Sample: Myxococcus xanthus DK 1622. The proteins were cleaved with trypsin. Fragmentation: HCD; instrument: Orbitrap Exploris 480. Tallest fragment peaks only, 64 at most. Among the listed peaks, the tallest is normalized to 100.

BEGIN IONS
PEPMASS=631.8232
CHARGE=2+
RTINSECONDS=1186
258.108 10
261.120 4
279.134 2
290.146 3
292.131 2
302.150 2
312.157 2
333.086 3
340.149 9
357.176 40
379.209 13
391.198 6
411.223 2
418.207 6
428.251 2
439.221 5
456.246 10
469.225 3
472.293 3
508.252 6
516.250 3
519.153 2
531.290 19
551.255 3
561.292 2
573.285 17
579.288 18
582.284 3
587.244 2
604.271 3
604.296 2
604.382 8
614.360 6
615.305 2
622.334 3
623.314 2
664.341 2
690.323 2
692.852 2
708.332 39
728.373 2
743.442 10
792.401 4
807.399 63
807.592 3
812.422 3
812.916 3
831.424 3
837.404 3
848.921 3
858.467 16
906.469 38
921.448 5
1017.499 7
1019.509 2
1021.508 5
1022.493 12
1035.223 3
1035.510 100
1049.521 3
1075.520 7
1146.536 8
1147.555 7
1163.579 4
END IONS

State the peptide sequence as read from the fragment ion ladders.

Neutral precursor mass: 1261.632 Da, from m/z 631.8232 at charge 2+.

The y ions, taken from the C-terminus, build up from water plus a proton (19.018):
y(n) 379.209: +360.191 = a gap, left open
y(n) 508.252: +129.043 = E
y(n) 579.288: +71.036 = A
y(n) 708.332: +129.044 = E
y(n) 807.399: +99.067 = V
y(n) 906.469: +99.070 = V
y(n) 1035.510: +129.041 = E
y(n) 1163.579: +128.069 = Q
Difference between MH+ and the last y ion: 99.06 = V

With a proton (1.007) as the starting point, the b ladder from the N-terminus reads:
b(n) 357.176: +356.169 = a gap, left open
b(n) 456.246: +99.070 = V

The steps fix VQEVVEAE{360.191}, where a mass stands for residues that they leave open.

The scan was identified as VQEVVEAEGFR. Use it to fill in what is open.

360.191 Da is GFR, whose residues add up to 360.191.
Whole peptide: calculated 1261.630 Da, measured 1261.632.

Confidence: near certain
Peaks accounted for: y3 = 379.209, y4 = 508.252, y5 = 579.288, y5²⁺ = 290.146, y6 = 708.332, y7 = 807.399, y8 = 906.469, y9 = 1035.510, y10 = 1163.579, y10²⁺ = 582.284, b3 = 357.176, b4 = 456.246, y6-H2O = 690.323, y9-H2O = 1017.499, y10-NH3 = 1146.536, y10-H2O²⁺ = 573.285, b3-NH3 = 340.149, b4-NH3 = 439.221, a4 = 428.251, precursor-NH3²⁺ = 623.314, QE internal = 258.108